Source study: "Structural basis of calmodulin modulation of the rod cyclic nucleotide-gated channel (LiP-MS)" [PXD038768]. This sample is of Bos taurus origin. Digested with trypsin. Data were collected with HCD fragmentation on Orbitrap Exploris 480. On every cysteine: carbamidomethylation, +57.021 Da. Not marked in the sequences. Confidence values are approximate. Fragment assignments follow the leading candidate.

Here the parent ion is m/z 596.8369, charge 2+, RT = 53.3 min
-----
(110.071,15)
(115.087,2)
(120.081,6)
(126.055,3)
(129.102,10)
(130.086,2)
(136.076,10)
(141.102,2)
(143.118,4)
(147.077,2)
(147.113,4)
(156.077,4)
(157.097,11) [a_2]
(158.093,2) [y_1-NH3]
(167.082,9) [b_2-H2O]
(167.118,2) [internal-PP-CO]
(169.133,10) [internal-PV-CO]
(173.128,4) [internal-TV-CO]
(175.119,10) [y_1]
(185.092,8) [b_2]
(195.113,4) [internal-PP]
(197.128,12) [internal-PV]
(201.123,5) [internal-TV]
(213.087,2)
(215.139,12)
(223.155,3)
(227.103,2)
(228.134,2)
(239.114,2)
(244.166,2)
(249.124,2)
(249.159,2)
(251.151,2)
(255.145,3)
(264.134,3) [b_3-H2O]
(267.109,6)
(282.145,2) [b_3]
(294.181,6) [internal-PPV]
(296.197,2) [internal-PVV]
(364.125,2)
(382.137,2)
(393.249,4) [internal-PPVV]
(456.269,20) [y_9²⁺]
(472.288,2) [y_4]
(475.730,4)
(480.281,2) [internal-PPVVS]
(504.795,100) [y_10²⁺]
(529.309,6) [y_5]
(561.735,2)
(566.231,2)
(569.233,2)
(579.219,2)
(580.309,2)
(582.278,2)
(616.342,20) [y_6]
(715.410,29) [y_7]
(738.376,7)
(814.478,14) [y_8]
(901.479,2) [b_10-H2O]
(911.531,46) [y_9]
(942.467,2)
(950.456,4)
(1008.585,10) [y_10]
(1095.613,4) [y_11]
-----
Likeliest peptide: PSPPVVSGPTVR - 99%
Mods: none
Chemical formula: C53H89N15O16
Monoisotopic mass: 1191.6612 Da
Share of listed intensity explained: 72%
Bonds covered: 9 of 11
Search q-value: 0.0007